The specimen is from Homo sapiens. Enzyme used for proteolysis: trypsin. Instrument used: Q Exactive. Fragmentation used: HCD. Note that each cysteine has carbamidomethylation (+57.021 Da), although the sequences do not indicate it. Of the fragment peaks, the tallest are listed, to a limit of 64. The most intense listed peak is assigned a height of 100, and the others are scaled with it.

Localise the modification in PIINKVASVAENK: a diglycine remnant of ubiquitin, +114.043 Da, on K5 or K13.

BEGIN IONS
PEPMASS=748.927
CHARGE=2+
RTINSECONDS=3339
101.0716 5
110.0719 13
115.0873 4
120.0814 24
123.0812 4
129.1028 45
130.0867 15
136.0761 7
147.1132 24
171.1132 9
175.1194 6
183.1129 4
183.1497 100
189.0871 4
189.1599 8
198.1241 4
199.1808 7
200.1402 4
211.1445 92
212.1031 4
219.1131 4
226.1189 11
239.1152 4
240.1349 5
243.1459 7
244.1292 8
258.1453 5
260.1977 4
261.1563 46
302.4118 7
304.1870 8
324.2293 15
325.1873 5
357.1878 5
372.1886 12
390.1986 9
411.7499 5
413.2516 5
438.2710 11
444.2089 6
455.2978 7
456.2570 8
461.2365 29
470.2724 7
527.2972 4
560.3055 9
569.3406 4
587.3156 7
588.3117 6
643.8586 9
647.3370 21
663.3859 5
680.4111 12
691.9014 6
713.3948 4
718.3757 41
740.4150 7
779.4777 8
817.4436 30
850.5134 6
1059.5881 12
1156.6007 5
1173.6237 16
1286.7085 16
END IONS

Position of the modification: K5. Written out: PIINK(+114.04)VASVAENK. y4+ at 461.2365, y7+ at 718.3757 and y8+ at 817.4436 can be explained by K5 but not by K13.

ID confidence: 0.99
Identified fragments:
mz,ion
129.1028,y1-H2O+
130.0867,y1-NH3+
147.1132,y1+
171.1132,int VA
183.1497,a2+
211.1445,b2+
240.1349,int VAS-H2O
243.1459,y2-H2O+
244.1292,y2-NH3+
258.1453,int VAS
261.1563,y2+
324.2293,b3+
357.1878,int NK(+114.04)
372.1886,y3-H2O+
390.1986,y3+
413.2516,int K(+114.04)VA
438.2710,b4+
444.2089,y4-NH3+
456.2570,int NK(+114.04)V
461.2365,y4+
470.2724,int INK(+114.04)
527.2972,int NK(+114.04)VA
560.3055,y5+
569.3406,int INK(+114.04)V
587.3156,y10++
643.8586,y11++
647.3370,y6+
663.3859,b5-NH3+
680.4111,b5+
718.3757,y7+
740.4150,precursor-NH3++
779.4777,b6+
817.4436,y8+
850.5134,b7+
1059.5881,y9+
1156.6007,y10-NH3+
1173.6237,y10+
1286.7085,y11+